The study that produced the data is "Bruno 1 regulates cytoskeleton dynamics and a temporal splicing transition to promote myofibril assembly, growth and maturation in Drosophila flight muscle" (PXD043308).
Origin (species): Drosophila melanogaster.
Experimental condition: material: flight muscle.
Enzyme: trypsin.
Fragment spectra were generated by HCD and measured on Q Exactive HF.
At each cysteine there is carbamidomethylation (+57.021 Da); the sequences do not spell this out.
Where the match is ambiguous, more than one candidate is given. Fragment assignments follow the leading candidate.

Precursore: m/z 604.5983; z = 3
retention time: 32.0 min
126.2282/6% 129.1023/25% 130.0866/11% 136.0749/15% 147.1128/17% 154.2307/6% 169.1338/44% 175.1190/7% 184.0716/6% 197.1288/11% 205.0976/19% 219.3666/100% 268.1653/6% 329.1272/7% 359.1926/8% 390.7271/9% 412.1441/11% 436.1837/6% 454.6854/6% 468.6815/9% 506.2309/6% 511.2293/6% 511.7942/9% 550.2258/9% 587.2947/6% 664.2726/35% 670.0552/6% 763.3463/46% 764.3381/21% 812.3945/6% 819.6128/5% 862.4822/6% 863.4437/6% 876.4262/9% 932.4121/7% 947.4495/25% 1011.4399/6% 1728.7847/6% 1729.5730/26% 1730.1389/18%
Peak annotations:
m/z 147.1128: y1 +K
m/z 436.1837: y3 +CE
m/z 550.2258: y4 +N
m/z 664.2726: y5 +N
m/z 763.3463: y6 +V
m/z 876.4262: y7 +I
m/z 412.1441: b7(2+)
m/z 468.6815: b8(2+) +L
m/z 129.1023: y1-H2O
m/z 130.0866: y1-NH3
Likeliest peptide: NDGDHHM(ox)LIVNNCEK
Conf.: almost certain
Lower-ranked matches: none found
Modified residues: oxidation on M7 | Chemical formula: C72H114N24O27S2 | Precursor error: +0.2 ppm | Matched intensity: 30% | Bonds covered: 7 of 14 | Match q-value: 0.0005 | Source protein: Protein Obscurin (Obsc, A8DYP0)